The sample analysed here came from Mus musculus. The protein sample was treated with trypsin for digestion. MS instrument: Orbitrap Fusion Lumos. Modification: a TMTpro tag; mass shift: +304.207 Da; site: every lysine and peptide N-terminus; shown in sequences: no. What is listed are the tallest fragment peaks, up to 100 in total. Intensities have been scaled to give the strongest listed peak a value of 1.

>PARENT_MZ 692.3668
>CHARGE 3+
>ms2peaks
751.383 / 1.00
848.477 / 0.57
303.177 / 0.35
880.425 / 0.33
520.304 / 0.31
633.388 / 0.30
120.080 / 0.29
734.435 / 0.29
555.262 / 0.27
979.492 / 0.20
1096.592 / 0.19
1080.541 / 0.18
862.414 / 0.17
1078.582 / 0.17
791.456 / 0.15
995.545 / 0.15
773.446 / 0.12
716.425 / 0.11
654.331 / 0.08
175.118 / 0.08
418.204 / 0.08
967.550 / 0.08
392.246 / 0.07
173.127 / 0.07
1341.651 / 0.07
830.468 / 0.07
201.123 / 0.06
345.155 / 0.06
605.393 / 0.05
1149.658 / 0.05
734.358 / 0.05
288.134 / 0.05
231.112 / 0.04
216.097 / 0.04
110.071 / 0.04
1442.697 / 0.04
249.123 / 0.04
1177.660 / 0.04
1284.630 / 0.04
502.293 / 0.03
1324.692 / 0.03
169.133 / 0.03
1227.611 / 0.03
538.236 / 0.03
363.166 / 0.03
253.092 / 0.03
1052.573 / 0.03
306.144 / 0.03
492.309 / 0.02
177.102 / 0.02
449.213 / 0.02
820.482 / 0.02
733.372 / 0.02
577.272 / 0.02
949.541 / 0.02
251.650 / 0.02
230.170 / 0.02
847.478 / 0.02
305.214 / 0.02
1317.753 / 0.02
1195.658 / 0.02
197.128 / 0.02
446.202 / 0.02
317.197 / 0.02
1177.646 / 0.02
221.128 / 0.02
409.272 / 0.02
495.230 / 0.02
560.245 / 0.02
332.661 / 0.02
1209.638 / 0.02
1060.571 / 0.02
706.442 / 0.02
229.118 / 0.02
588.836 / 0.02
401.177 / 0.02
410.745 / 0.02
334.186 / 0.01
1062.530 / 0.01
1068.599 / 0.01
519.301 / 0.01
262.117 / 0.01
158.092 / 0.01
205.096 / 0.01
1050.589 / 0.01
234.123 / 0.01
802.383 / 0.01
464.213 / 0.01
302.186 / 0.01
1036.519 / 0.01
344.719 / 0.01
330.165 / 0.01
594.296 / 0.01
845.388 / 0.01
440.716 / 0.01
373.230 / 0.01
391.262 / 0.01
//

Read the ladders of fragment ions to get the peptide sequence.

The precursor ion (m/z 692.3668, charge 3+) has a neutral mass of 2074.079 Da.

Here is the y series, read from the C-terminus and starting from water plus a proton (19.018):
y1 175.118: +156.100 = R
y? 303.177: +128.059 = tentatively Q, or A + G, order unknown
y? 418.204: +115.027 = D
y? 555.262: +137.058 = H
y? 654.331: +99.069 = V
y? 751.383: +97.052 = P
y? 880.425: +129.042 = E
y? 979.492: +99.067 = V
y? 1080.541: +101.049 = T
y? 1227.611: +147.070 = F
y? 1284.630: +57.019 = G
y? 1341.651: +57.021 = G
y? 1442.697: +101.046 = T
Remainder from the last y ion to MH+: 632.39 = an unread stretch

The b ions, taken from the N-terminus, build up from a proton (1.007):
b1 392.246: +391.239 = S with the terminal +304.21
b2 520.304: +128.058 = Q
b3 633.388: +113.084 = L/I
b4 734.435: +101.047 = T
b5 791.456: +57.021 = G
b6 848.477: +57.021 = G
b7 995.545: +147.068 = F
b8 1096.592: +101.047 = T
b9 1195.658: +99.066 = V
b10 1324.692: +129.034 = E

From these steps alone: SQLTGGFTVEPVHD<gap 128.059>R. Read L as L or I.

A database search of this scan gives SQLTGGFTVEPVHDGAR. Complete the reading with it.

The gap of 128.059 is GA, calculated 128.059.
The whole peptide comes to 2074.077 Da, against 2074.079 measured.

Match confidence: 99%
What each peak is: y(1) = 175.118, y(3) = 303.177, y(4) = 418.204, y(5) = 555.262, y(6) = 654.331, y(7) = 751.383, y(8) = 880.425, y(8)++ = 440.716, y(9) = 979.492, y(10) = 1080.541, y(11) = 1227.611, y(12) = 1284.630, y(13) = 1341.651, y(14) = 1442.697, b(1) = 392.246, b(2) = 520.304, b(3) = 633.388, b(4) = 734.435, b(5) = 791.456, b(6) = 848.477, b(7) = 995.545, b(8) = 1096.592, b(9) = 1195.658, b(10) = 1324.692, y(1)-NH3 = 158.092, y(4)-NH3 = 401.177, y(5)-NH3 = 538.236, y(7)-H2O = 733.372, y(7)-NH3 = 734.358, y(8)-H2O = 862.414, y(10)-H2O = 1062.530, b(2)-H2O = 502.293, b(4)-H2O = 716.425, b(5)-H2O = 773.446, b(6)-H2O = 830.468, b(8)-H2O = 1078.582, b(9)-H2O = 1177.660, a(2) = 492.309, a(3) = 605.393, a(4) = 706.442, a(6) = 820.482, a(7) = 967.550, a(8) = 1068.599, internal-PV-CO = 169.133, internal-TV-CO = 173.127, internal-GF-CO = 177.102, internal-PV = 197.128, internal-TV = 201.123, internal-GF = 205.096, internal-TGG = 216.097, internal-FT-CO = 221.128, internal-VE = 229.118, internal-FT-H2O = 231.112, internal-FT = 249.123, internal-HD = 253.092, internal-GGF = 262.117, internal-GFT-H2O = 288.134, internal-GFT = 306.144, internal-TVE = 330.165, internal-PVH = 334.186, internal-TGGF = 363.166, internal-PVHD = 449.213, internal-PVHDGA = 577.272, Imm-H = 110.071, Imm-F = 120.080, intact tag = 305.214